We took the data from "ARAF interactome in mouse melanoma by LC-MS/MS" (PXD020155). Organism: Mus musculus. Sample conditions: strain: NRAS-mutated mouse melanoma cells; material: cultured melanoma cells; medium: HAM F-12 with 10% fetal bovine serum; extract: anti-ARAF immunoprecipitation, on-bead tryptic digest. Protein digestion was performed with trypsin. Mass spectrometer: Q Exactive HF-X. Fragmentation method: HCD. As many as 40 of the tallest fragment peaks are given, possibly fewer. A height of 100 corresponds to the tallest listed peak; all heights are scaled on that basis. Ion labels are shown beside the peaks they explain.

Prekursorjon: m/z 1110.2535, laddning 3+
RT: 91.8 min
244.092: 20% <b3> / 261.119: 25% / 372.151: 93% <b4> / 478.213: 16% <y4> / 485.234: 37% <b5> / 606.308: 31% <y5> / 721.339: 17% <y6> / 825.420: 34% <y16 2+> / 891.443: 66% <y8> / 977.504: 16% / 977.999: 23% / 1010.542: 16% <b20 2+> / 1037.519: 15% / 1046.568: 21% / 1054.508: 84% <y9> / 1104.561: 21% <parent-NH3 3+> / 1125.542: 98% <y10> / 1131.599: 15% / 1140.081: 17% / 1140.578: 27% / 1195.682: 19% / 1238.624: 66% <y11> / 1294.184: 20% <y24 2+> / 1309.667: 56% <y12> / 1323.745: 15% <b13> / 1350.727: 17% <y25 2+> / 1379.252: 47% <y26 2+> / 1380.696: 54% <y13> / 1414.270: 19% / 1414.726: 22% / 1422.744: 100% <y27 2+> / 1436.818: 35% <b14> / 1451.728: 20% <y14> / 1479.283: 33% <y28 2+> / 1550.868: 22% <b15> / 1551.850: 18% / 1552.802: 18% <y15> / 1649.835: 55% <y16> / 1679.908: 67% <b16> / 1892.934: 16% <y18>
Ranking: {"DAGQISGLNVLRVINEPTAAALAYGLDKSEDK": 0.99}
Mods: none | Formula: C144H238N40O50 | Share of listed intensity explained: 83% | Cleavages seen: 21 of 31 | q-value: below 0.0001 | Organism: Mus musculus | Observed mass: 3327.739 Da